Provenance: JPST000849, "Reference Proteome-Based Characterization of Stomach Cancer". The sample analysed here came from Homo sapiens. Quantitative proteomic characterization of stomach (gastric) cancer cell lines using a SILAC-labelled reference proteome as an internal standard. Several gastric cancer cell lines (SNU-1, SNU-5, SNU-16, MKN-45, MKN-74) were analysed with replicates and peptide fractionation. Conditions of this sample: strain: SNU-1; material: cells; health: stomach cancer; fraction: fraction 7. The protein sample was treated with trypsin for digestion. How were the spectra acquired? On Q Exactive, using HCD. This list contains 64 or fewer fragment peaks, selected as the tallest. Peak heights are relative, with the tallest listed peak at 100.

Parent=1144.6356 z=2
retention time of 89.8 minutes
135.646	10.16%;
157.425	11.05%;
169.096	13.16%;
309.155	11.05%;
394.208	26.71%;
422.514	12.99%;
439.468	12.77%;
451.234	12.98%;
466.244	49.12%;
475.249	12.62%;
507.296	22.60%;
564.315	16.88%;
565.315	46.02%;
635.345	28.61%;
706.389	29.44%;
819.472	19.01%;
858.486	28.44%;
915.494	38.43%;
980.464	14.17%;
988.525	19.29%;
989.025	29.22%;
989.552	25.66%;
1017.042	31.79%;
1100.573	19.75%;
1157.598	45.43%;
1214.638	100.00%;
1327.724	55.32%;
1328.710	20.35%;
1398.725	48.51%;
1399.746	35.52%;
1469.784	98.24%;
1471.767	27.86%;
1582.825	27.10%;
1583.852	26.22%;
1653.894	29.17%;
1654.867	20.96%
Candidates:
1. GVVGPGPAAIAALGGGGAGPPVVGGGGGR[Label:13C(6)]	very high, 99%
Modified residues: a heavy SILAC label on R29; Theoretical neutral mass: 2287.2492 Da; Mass error: +3.2 ppm; Intensity explained: 68%; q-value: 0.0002; Protein match: Oxysterol-binding protein 1 (OSBP, P22059); Organism: Homo sapiens
Annotation:
  466.244 y6
  565.315 y7
  858.486 y10
  915.494 y11
  1100.573 y14
  1157.598 y15
  1214.638 y16
  1327.724 y17
  1469.784 y19
  1653.894 y21
  988.525 y25 2+
  1017.042 y26 2+
  564.315 b7
  635.345 b8
  706.389 b9
  819.472 b10
  169.096 int PA
  309.155 int GPGP
  394.208 int PGPAA
  989.025 y25 2+ iso1